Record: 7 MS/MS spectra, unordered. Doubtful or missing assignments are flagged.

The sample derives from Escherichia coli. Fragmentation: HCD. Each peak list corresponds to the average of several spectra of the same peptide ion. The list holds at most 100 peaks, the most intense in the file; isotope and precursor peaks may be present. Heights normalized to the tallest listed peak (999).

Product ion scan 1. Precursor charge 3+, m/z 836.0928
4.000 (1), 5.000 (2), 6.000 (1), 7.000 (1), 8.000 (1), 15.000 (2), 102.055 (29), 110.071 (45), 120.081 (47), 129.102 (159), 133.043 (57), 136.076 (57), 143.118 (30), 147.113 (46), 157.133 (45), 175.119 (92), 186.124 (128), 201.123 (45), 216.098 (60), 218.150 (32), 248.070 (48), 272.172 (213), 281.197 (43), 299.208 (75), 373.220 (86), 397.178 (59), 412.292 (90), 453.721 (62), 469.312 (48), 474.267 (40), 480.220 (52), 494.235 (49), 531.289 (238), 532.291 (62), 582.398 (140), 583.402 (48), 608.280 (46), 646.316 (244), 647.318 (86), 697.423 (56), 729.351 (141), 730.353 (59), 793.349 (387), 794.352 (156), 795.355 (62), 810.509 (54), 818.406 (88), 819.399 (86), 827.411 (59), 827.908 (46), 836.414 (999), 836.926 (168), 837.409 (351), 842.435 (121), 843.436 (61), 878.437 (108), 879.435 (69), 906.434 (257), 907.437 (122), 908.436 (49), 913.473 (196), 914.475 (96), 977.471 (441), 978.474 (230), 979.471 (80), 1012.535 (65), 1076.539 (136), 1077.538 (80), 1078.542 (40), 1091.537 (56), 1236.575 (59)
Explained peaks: y1 +R at 175.119, y2 +P at 272.172, y3 +T at 373.220, y4 +T at 474.267, y5 +G at 531.289, y6 +D at 646.316, y7 +M[Oxidation] at 793.349, y7^2 at 397.178, y8 +I at 906.434, y8^2 at 453.721, y9 +A at 977.471, y10 +V at 1076.539, y11 +C[Carbamidomethyl] at 1236.575, b2 +GK at 186.124, b3 +I at 299.208, b4 +I at 412.292, b5 +G at 469.312, b6 +I at 582.398, b7 +D at 697.423, b8 +L at 810.509, y7-CH4SO at 729.351, y8-CH4SO at 842.435, y9-CH4SO at 913.473, y10-CH4SO at 1012.535, b3-H2O at 281.197, int TN at 216.098, int SC[Carbamidomethyl] at 248.070, Imm-C(cam) at 133.043, y5 13C at 532.291, b6 13C at 583.402, y6 13C at 647.318, y7-CH4SO 13C at 730.353, y7 13C at 794.352, y7 13C2 at 795.355, y8-CH4SO 13C at 843.436, y8 13C at 907.437, y8 13C2 at 908.436, y9-CH4SO 13C at 914.475, y9 13C at 978.474, y9 13C2 at 979.471, y10 13C at 1077.538, y10 13C2 at 1078.542
Candidate peptides:
  GKIIGIDLGTTNSC[Carbamidomethyl]VAIM[Oxidation]DGTTPR 99%
Share of listed intensity explained: 64%; Source protein: Chaperone protein DnaK (dnaK, P0A6Y8)

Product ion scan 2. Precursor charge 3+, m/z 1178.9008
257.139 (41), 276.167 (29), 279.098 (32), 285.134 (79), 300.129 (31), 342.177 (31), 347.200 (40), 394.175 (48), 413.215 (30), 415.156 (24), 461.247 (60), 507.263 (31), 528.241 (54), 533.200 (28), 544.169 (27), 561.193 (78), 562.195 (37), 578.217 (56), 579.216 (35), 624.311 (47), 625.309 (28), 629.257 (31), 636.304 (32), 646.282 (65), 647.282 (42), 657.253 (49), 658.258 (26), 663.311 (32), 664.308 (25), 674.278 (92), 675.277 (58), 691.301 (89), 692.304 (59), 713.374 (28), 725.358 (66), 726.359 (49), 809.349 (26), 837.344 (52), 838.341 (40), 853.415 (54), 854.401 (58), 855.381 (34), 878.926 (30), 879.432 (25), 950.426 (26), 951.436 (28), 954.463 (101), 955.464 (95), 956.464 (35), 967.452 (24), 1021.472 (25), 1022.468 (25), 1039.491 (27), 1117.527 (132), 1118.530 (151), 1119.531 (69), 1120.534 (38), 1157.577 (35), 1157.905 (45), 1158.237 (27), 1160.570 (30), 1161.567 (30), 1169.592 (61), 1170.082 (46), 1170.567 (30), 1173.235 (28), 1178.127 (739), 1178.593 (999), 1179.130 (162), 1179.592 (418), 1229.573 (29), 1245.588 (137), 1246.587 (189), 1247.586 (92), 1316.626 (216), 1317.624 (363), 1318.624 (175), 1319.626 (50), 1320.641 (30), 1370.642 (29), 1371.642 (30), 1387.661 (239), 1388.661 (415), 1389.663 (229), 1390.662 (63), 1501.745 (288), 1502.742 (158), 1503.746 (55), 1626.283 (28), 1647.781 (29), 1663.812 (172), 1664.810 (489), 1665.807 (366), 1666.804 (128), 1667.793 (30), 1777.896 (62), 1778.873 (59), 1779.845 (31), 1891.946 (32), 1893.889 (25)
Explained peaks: y3 +C[Carbamidomethyl]SK at 394.175, y4 +I at 507.263, y5 +E at 636.304, y12^2 at 725.358, y15 +LSE at 1778.873, y16 +D at 1893.889, b2 +HF at 285.134, b5 +AAT at 528.241, b7 +GK at 713.374, b11 at 1157.577, b16^2 at 878.926, y14-H2O at 1647.781, a2 at 257.139, p-NH3^3 at 1173.235, b16^2 13C at 879.432
Candidate peptides:
  HFAATGKPLFSSHM[Oxidation]IDLSEESLQENIEIC[Carbamidomethyl]SK 90%
Share of listed intensity explained: 6%; Source protein: Fructose-bisphosphate aldolase class 2 (fbaA, P0AB71)

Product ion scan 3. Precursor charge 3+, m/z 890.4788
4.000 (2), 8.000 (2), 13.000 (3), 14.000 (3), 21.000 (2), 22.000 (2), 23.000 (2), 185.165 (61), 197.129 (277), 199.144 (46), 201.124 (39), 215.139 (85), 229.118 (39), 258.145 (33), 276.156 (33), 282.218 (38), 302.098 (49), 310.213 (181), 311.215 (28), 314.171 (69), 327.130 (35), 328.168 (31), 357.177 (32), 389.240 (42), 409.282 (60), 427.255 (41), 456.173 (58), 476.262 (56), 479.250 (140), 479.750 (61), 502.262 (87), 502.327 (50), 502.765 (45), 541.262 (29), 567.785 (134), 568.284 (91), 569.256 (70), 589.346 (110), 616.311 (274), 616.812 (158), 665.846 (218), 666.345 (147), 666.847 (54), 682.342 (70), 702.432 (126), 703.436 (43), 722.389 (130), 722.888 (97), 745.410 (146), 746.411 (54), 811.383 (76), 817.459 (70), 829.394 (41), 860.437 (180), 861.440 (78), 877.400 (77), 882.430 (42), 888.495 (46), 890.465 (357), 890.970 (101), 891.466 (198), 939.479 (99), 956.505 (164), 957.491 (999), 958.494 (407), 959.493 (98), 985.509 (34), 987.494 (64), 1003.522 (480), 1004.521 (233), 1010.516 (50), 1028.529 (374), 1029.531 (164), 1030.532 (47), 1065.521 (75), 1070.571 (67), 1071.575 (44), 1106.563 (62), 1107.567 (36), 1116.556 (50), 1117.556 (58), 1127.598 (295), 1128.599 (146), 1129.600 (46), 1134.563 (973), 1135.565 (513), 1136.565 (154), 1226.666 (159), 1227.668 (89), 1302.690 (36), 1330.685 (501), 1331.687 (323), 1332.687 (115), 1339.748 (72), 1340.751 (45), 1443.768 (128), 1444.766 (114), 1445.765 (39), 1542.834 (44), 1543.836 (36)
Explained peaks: y2 +EK at 276.156, y3 +L at 389.240, y4 +L at 502.327, y6 +NE at 745.410, y7 +N[Deamidated] at 860.437, y8 +P at 957.491, y8^2 at 479.250, y9 +A at 1028.529, y10 +V at 1127.598, y11 +V at 1226.666, y12 +I at 1339.748, b5 at 476.262, b6 +L at 589.346, b7 +I at 702.432, b8 +D at 817.459, b9 +A at 888.495, b10 +D at 1003.522, b10^2 at 502.262, b11 +M at 1134.563, b11^2 at 567.785, b12^2 +P at 616.311, b13 +V at 1330.685, b13^2 at 665.846, b14 +I at 1443.768, b14^2 at 722.389, b15 +V at 1542.834, y2-H2O at 258.145, y8-H2O at 939.479, y9-H2O at 1010.516, b10-H2O at 985.509, b11-H2O at 1116.556, a11 at 1106.563, a13 at 1302.690, int PV at 197.129, int VV at 199.144, int ID-CO at 201.124, int ID at 229.118, int DAD at 302.098, int PVI at 310.213, int PN[Deamidated]N at 327.130, int MPV at 328.168, int NEL at 357.177, int PVIV at 409.282, int PN[Deamidated]NE at 456.173, int PN[Deamidated]NEL at 569.256, int PN[Deamidated]NELL at 682.342, int PVI 13C at 311.215, y8^2 13C at 479.750, b10^2 13C at 502.765, b11^2 13C at 568.284, b12^2 13C at 616.812, b13^2 13C at 666.345, b13^2 13C2 at 666.847, b7 13C at 703.436, b14^2 13C at 722.888, y6 13C at 746.411, y7 13C at 861.440, y8 13C at 958.494, y8 13C2 at 959.493, b10 13C at 1004.521, y9 13C at 1029.531, y9 13C2 at 1030.532, a11 13C at 1107.567, b11-H2O 13C at 1117.556, y10 13C at 1128.599, y10 13C2 at 1129.600, b11 13C at 1135.565, b11 13C2 at 1136.565, y11 13C at 1227.668, b13 13C at 1331.687, b13 13C2 at 1332.687, y12 13C at 1340.751, b14 13C at 1444.766, b14 13C2 at 1445.765, b15 13C at 1543.836
Candidate peptides:
  HGPLALIDADMPVIVVAPN[Deamidated]NELLEK 95%
Share of listed intensity explained: 87%; Source protein: Glutamine--fructose-6-phosphate aminotransferase [isomerizing] (glmS, P17169)

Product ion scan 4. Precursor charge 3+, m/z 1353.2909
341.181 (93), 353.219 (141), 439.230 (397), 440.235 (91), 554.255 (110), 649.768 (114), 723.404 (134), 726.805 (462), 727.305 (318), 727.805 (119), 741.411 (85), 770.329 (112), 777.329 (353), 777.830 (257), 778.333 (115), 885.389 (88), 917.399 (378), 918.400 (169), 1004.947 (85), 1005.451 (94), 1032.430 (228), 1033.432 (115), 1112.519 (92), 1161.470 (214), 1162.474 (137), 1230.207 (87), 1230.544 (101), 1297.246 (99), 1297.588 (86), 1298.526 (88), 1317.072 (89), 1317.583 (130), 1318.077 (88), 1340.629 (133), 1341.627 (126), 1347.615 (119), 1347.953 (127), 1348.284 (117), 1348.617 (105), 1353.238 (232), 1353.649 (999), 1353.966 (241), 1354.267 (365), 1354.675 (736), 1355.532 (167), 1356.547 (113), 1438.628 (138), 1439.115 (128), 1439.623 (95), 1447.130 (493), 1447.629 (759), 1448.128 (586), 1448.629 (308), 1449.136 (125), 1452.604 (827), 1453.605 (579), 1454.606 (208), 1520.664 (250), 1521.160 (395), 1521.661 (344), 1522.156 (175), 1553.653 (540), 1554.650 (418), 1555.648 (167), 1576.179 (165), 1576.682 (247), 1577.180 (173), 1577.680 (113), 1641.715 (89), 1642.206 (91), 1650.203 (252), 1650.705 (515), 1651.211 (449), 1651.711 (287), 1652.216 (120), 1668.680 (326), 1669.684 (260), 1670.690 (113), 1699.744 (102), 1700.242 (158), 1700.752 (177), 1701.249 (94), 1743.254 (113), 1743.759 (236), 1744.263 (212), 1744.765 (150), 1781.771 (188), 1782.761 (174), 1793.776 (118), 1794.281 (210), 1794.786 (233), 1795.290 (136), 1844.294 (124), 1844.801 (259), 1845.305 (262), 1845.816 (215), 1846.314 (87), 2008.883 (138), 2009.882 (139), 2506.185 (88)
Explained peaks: y3 +TYR at 439.230, y4 +D at 554.255, y6 +SE at 770.329, y7 +F at 917.399, y8 +D at 1032.430, y9 +E at 1161.470, y10 +H at 1298.526, y10^2 at 649.768, y11 +G at 1355.532, y12 +P at 1452.604, y12^2 at 726.805, y13 +T at 1553.653, y13^2 at 777.329, y14 +D at 1668.680, y15 +L at 1781.771, y17 +NL at 2008.883, y17^2 at 1004.947, y22^2 at 1317.072, y24^2 +PY at 1447.130, y25^2 +F at 1520.664, y27^2 +MQ at 1650.203, y28^2 +V at 1699.744, y29^2 +S at 1743.254, y30^2 +T at 1793.776, y31^2 +T at 1844.294, y24-NH3^2 at 1438.628, y26-NH3^2 at 1576.179, y27-NH3^2 at 1641.715, b4-H2O at 353.219, b8-H2O at 741.411, p-NH3^3 at 1347.615, y3 13C at 440.235, y12^2 13C at 727.305, y12^2 13C2 at 727.805, y13^2 13C at 777.830, y13^2 13C2 at 778.333, y7 13C at 918.400, y17^2 13C at 1005.451, y8 13C at 1033.432, y9 13C at 1162.474, y22^2 13C at 1317.583, y22^2 13C2 at 1318.077, p-NH3^3 13C at 1347.953, p-NH3^3 13C2 at 1348.284, p-NH3^3 13C3 at 1348.617, y11 13C at 1356.547, y24-NH3^2 13C at 1439.115, y24-NH3^2 13C2 at 1439.623, y24^2 13C at 1447.629, y24^2 13C2 at 1448.128, y24^2 13C3 at 1448.629, y12 13C at 1453.605, y12 13C2 at 1454.606, y25^2 13C at 1521.160, y25^2 13C2 at 1521.661, y25^2 13C3 at 1522.156, y13 13C at 1554.650, y13 13C2 at 1555.648, y26-NH3^2 13C at 1576.682, y26-NH3^2 13C2 at 1577.180, y26-NH3^2 13C3 at 1577.680, y27-NH3^2 13C at 1642.206, y27^2 13C at 1650.705, y27^2 13C2 at 1651.211, y27^2 13C3 at 1651.711, y14 13C at 1669.684, y14 13C2 at 1670.690, y28^2 13C at 1700.242, y28^2 13C2 at 1700.752, y28^2 13C3 at 1701.249, y29^2 13C at 1743.759, y29^2 13C2 at 1744.263, y29^2 13C3 at 1744.765, y15 13C at 1782.761, y30^2 13C at 1794.281, y30^2 13C2 at 1794.786, y30^2 13C3 at 1795.290, y31^2 13C at 1844.801, y31^2 13C2 at 1845.305, y31^2 13C3 at 1845.816, y17 13C at 2009.882
Candidate peptides:
  GISITTSVMQFPYHDC[Carbamidomethyl]LVNLLDTPGHEDFSEDTYR 99%
Share of listed intensity explained: 82%; Source protein: Peptide chain release factor RF3 (prfC, P0A7I4)

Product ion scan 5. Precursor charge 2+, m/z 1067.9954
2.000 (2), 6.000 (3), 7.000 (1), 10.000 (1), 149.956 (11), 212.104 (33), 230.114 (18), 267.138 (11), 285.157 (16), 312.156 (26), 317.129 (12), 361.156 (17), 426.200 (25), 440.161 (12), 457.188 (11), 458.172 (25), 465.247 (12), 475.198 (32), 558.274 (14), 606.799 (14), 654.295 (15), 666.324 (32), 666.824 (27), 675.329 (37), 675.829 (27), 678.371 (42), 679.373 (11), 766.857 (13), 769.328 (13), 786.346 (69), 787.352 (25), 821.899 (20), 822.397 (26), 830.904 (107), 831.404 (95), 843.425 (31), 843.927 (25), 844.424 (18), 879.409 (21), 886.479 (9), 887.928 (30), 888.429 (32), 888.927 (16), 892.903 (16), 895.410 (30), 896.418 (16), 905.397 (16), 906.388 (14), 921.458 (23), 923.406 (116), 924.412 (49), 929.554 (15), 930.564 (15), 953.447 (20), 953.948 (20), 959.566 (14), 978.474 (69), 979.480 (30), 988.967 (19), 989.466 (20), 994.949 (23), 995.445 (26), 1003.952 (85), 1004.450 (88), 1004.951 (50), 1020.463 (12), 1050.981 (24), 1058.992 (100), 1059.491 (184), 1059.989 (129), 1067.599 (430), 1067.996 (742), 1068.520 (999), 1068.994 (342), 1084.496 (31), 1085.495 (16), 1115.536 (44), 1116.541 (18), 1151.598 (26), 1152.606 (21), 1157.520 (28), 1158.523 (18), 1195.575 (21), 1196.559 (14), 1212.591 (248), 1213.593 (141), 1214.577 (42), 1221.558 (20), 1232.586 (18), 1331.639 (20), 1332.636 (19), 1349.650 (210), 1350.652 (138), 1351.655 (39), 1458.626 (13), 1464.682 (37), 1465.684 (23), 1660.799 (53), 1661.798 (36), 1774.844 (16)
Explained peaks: y4 at 465.247, y6 +GR at 678.371, y9 +GGE at 921.458, y10 +G at 978.474, y11 +H at 1115.536, y11^2 at 558.274, y12 +P at 1212.591, y12^2 at 606.799, y13 +H at 1349.650, y13^2 at 675.329, y14 +D at 1464.682, y16 +PV at 1660.799, y16^2 at 830.904, y17 +N at 1774.844, y17^2 at 887.928, y18^2 +M at 953.447, y19^2 +A at 988.967, b3 +GTA at 230.114, b4 +M at 361.156, b5 +N at 475.198, b8 +PVD at 786.346, b9 +H at 923.406, b10 +P at 1020.463, b11 +H at 1157.520, b18^2 at 892.903, b20^2 +FG at 994.949, y12-NH3 at 1195.575, y13-H2O at 1331.639, y13-H2O^2 at 666.324, y16-H2O^2 at 821.899, y16-NH3^2 at 822.397, y17-NH3^2 at 879.409, b3-H2O at 212.104, b5-H2O at 457.188, b5-NH3 at 458.172, b7-NH3 at 654.295, b8-NH3 at 769.328, b9-H2O at 905.397, b9-NH3 at 906.388, a9 at 895.410, p-H2O^2 at 1058.992, p-NH3^2 at 1059.491, p^2 at 1067.996, int PVD at 312.156, int AMN at 317.129, int NPVD at 426.200, y13-H2O^2 13C at 666.824, y13^2 13C at 675.829, y6 13C at 679.373, b8 13C at 787.352, y16^2 13C at 831.404, y17^2 13C at 888.429, y17^2 13C2 at 888.927, a9 13C at 896.418, b9 13C at 924.412, y18^2 13C at 953.948, y10 13C at 979.480, y19^2 13C at 989.466, b20^2 13C at 995.445, p-NH3^2 13C at 1059.989, y11 13C at 1116.541, b11 13C at 1158.523, y12-NH3 13C at 1196.559, y12 13C at 1213.593, y12 13C2 at 1214.577, y13-H2O 13C at 1332.636, y13 13C at 1350.652, y13 13C2 at 1351.655, y14 13C at 1465.684, y16 13C at 1661.798
Candidate peptides:
  GTAMNPVDHPHGGGEGRNFGK 99%
Share of listed intensity explained: 61%; Source protein: Large ribosomal subunit protein uL2 (rplB, P60422)

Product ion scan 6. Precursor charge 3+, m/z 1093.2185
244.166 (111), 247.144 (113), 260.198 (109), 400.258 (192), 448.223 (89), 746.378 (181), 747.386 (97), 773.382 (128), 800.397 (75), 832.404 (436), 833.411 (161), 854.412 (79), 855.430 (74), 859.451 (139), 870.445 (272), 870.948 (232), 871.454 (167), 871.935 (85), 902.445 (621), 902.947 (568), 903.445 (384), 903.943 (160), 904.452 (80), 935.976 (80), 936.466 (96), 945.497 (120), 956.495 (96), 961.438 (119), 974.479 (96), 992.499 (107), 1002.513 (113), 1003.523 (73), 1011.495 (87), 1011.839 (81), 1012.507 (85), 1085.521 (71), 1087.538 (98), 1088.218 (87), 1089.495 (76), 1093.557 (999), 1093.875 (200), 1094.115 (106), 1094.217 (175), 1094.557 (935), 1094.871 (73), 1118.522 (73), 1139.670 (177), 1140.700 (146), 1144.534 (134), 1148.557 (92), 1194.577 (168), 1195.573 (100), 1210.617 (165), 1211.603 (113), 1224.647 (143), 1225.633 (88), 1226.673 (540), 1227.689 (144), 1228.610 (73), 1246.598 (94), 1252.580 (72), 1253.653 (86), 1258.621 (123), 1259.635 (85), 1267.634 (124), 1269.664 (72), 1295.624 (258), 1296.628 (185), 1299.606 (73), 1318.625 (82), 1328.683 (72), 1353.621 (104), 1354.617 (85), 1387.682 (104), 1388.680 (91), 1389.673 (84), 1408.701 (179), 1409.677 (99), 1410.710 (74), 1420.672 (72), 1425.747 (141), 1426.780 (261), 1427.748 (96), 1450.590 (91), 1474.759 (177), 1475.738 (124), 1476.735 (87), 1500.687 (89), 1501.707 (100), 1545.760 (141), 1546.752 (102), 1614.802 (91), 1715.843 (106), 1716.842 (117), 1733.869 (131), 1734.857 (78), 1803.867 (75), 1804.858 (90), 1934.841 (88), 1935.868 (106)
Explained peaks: y4 at 400.258, y11 at 1139.670, y14 +GDN[Deamidated] at 1426.780, y16 +GM at 1614.802, y17 +T at 1715.843, y14-H2O at 1408.701, y25-H2O^2 at 1211.603, b12-NH3 at 1148.557, b13-H2O at 1246.598, b14-NH3 at 1318.625, b16-NH3 at 1545.760, p-NH3^3 at 1087.538, b16-NH3 13C at 1546.752, y17 13C at 1716.842
Candidate peptides:
  GVSFFNSVGGNVVAQVTGMGDN[Deamidated]PSLSELIGPVK 80%
  another sequence or form 20%
Likely also present: FVLSNGHGSMLIYSLLHLTGYDLPMEELK (3+, m/z 1093.23): b2 at 247.144, y2 at 260.198, y6 at 746.378, y7 at 859.451, y8 at 974.479, y10 at 1194.577, y11 at 1295.624

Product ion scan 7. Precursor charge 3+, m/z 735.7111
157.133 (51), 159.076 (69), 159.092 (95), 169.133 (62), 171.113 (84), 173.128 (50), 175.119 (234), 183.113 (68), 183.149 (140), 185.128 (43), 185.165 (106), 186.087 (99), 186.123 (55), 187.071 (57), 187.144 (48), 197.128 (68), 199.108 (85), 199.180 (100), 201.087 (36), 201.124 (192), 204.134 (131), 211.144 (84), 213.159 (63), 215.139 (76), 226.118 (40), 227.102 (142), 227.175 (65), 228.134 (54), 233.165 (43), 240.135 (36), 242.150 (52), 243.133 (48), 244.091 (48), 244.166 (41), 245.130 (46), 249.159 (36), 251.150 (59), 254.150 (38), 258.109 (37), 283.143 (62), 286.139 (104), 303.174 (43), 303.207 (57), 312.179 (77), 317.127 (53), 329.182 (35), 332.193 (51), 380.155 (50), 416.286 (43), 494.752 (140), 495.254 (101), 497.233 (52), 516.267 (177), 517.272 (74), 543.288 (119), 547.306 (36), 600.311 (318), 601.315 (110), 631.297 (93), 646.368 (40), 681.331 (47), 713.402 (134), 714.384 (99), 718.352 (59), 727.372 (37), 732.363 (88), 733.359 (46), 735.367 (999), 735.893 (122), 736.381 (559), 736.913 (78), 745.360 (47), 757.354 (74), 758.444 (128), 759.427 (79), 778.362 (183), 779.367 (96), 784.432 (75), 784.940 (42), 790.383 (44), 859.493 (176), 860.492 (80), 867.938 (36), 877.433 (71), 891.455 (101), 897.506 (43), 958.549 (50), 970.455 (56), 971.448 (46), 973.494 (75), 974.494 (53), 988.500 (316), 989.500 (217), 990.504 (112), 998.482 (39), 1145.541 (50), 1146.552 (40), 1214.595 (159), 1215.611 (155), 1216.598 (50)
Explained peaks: y2 +GK at 204.134, y4 +GA at 332.193, y6 +PN at 543.288, y7 +G at 600.311, y8 +L at 713.402, y10 +AL at 897.506, y16^2 at 790.383, b2 +GI at 171.113, b3 +D at 286.139, b10 at 998.482, b11 +F at 1145.541, y2-H2O at 186.123, y7 13C at 601.315, b11 13C at 1146.552
Candidate peptides:
  GIDLQVEAGDFYALLGPNGAGK 99%
Share of listed intensity explained: 14%; Source protein: Uncharacterized ABC transporter ATP-binding protein YadG (yadG, P36879)